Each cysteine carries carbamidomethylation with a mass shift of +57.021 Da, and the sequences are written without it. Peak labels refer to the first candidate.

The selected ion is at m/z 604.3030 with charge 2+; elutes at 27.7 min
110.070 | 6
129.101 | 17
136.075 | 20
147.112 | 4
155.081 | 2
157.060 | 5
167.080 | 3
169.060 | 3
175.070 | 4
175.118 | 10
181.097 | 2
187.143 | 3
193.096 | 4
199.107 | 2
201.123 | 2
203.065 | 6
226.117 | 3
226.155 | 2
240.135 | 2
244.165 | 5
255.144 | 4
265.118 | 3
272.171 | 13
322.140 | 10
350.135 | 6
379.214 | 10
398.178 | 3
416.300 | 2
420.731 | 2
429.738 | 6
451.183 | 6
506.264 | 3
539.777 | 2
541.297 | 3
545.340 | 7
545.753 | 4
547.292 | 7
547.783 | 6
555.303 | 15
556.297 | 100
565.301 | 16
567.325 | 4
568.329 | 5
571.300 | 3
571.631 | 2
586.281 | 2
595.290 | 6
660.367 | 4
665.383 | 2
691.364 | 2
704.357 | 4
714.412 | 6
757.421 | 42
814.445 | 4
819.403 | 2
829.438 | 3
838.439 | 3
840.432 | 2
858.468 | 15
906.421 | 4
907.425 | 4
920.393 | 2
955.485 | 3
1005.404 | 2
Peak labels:
- imm. Y, 136.075
- b2-18, 169.060
- y1, 175.118
- a3, 322.140
- b3, 350.135
- y6^2, 379.214
- y3, 416.300
- y7-18^2, 420.731
- y7^2, 429.738
- b4, 451.183
- y9^2, 539.777
- y4, 545.340
- y5, 660.367
- y6, 757.421
- y7, 858.468
- b8, 920.393
Peptide candidates: {"[Acetyl]-SGYTPDEKLR": "99%"}
Modified residues: acetylation on the N-terminus; Matched intensity: 32%; Cleavages seen: 8 of 9; Protein: NADH dehydrogenase [ubiquinone] 1 beta subcomplex subunit 6 (Ndufb6, Q3UIU2); Position in protein: 2-11; Precursor neutral mass: 1206.591 Da

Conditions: Biological source: Mus musculus. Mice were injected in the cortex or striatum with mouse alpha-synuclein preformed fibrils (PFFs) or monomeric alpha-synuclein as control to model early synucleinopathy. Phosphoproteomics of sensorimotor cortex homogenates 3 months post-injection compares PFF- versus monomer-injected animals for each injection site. The sample: strain: C57; material: sensorimotor cortex homogenate; treatment: monomeric alpha-synuclein (control); time: 3 months post-injection; extract: phosphopeptide enrichment (PolyMAC). Proteolysis: trypsin. Precursors were fragmented using HCD; instrument: Orbitrap Fusion Lumos.